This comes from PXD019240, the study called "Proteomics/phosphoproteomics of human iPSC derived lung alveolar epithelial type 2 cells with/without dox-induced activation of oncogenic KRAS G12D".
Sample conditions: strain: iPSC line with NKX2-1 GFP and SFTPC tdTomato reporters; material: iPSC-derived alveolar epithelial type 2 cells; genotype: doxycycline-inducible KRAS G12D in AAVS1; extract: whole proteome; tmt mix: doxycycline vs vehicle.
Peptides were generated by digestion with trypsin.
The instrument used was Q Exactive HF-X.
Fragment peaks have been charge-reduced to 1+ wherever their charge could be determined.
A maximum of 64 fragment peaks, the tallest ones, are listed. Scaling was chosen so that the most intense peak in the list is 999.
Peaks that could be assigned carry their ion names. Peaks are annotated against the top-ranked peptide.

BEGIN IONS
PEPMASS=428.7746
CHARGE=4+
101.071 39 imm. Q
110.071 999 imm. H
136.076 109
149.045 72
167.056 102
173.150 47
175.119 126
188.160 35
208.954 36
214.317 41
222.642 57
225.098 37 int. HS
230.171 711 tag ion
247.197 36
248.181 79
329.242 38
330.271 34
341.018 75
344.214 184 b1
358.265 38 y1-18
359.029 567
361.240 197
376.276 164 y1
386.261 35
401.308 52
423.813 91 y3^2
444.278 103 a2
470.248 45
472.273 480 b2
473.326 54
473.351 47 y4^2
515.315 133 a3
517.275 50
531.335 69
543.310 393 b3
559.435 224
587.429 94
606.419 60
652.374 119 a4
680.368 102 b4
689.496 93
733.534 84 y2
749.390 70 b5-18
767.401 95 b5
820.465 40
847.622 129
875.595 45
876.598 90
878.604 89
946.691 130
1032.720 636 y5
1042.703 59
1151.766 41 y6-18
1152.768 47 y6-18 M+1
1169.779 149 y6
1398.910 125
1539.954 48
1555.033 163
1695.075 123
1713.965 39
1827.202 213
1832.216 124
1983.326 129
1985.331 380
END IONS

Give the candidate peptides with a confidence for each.
#1 [+229.1629]-NQAHSVLK[+229.1629]K[+229.1629] [confident]

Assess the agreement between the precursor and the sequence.
Referenced to the computed m/z of 428.7751, the error is -1.2 ppm.

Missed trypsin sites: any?
n = 1; after K8.

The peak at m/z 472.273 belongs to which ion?
The ion b2 gives the peak at m/z 472.273; it corresponds to the first 2 residues (NQ), charge 1+.

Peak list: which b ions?
b1, b2, b3, b4 and b5.